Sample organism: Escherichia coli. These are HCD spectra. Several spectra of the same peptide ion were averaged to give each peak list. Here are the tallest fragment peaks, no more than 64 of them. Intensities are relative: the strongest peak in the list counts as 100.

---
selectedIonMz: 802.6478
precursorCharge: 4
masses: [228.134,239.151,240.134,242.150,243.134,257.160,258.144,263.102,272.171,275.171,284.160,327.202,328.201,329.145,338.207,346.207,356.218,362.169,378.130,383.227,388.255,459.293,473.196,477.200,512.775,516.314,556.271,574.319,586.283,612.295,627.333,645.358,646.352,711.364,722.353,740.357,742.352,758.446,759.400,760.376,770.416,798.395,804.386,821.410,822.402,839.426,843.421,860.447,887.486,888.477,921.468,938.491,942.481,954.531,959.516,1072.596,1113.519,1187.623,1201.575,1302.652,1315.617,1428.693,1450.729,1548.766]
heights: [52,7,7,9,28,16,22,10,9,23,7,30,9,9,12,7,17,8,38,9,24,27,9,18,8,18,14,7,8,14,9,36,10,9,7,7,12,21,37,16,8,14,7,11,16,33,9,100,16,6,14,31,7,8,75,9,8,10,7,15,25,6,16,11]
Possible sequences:
1. EILVEHYDN[+0.9840]IEQKIDDIDHEIADLQAK [0.85]
2. none of these [0.15]
Molecular formula: C140H219N35O51
Calculated monoisotopic mass: 3206.5619 Da
Share of listed intensity explained: 20%
Backbone bonds with an ion: 10 of 26
Protein match: Proline/betaine transporter (proP, P0C0L7)
Location: 461-487
Order taken from the database: E1-I2, V4-K13, I14-D18, Q25-K27
Assignments: 346.207: y3; 459.293: y4; 574.319: y5; 645.358: y6; 758.446: y7; 887.486: y8; 512.775: y9²⁺; 798.395: y14²⁺; 243.134: b2; 356.218: b3; 328.201: y3-H2O; 338.207: b3-H2O; 646.352: y6 13C; 888.477: y8 13C